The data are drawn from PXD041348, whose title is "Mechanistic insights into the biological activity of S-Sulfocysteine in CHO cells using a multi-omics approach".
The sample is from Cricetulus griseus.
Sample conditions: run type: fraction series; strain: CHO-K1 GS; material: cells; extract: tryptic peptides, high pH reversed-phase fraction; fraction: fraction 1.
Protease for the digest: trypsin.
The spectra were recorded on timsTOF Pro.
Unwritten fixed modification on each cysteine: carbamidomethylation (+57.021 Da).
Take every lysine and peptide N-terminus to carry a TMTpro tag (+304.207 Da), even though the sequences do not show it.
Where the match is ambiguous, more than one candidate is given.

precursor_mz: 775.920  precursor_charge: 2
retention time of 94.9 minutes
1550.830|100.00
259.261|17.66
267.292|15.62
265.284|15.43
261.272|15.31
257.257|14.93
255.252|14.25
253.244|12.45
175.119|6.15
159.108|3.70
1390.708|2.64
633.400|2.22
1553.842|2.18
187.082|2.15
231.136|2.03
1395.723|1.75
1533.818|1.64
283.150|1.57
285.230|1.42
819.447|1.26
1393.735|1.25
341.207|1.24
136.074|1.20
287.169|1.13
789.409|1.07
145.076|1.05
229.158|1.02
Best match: SQLEGLEESVR
Conf.: fairly high
Other candidates: none found
Molecular formula: C59[13C]7H112N16[15N]2O24
Calculated monoisotopic mass: 1549.8272 Da
Intensity explained: 46%
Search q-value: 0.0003
Species: Cricetulus griseus
Measured neutral mass: 1549.825 Da
Stretches of unproven order: S1-L3, L6-V10
Fragment assignments: 1550.830 -> precursor; 175.119 -> y1; 633.400 -> b3; 819.447 -> b5; 789.409 -> y7